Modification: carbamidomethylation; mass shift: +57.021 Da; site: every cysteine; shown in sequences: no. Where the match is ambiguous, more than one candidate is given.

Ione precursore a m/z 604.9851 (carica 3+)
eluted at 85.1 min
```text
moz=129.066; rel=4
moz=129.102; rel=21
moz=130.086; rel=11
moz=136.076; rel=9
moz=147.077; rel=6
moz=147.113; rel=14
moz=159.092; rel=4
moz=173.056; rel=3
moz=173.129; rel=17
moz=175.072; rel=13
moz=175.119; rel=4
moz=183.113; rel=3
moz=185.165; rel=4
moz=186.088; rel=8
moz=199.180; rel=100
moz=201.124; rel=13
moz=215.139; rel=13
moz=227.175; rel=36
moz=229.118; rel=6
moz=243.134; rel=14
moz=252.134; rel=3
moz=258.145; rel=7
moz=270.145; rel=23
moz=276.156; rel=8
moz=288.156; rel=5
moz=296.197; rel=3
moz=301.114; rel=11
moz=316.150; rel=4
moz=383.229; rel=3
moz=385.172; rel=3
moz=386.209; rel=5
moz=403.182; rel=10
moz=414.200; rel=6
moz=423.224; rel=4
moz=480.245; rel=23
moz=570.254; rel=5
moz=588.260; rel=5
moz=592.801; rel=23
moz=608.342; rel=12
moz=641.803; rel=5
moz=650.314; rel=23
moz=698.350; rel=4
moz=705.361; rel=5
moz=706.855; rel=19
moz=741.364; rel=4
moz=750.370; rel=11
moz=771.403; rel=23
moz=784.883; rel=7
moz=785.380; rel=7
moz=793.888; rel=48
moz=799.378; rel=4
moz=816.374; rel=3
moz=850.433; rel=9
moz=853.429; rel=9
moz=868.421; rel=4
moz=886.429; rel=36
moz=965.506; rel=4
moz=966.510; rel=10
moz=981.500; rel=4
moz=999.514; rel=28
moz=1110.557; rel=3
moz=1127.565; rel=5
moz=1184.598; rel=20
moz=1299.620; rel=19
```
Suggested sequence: ILSSLDGQIDYKGFEK - almost certain
Modified residues: none; Elemental formula: C82H129N19O27; Calculated mass: 1811.9305 Da; Error: +1.6 ppm; Matched intensity: 87%; Backbone bonds with an ion: 15 of 15; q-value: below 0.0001
Interpreted peaks: y1 147.11, y2 276.16, y3 423.22, y4 480.25, y5 608.34, y6 771.40, y6^2 386.21, y7 886.43, y8 999.51, y9 1127.57, y10 1184.60, y10^2 592.80, y11 1299.62, y11^2 650.31, y12^2 706.86, y13^2 750.37, y14^2 793.89, y15^2 850.43, b2 227.18, y1-18 129.10, y1-17 130.09, y2-18 258.15, y7-18 868.42, y8-18 981.50, y11-17^2 641.80, y13-18^2 741.36, y14-18^2 784.88, y14-17^2 785.38, b3-18 296.20, b4-18 383.23, a2 199.18, internal SS-28 147.08, internal DG 173.06, internal LS-28 173.13, internal SS 175.07, internal LS-18 183.11, internal GQ 186.09, internal LS 201.12, internal LD 229.12, internal LSS-18 270.15, internal LSS 288.16, internal DGQ 301.11, internal SLD 316.15, internal SSLD 403.18, internal LDGQ 414.20, Imm-Y 136.08

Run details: Sample source (organism): Nematostella vectensis. The sample was digested using trypsin. Acquired on Q Exactive with HCD.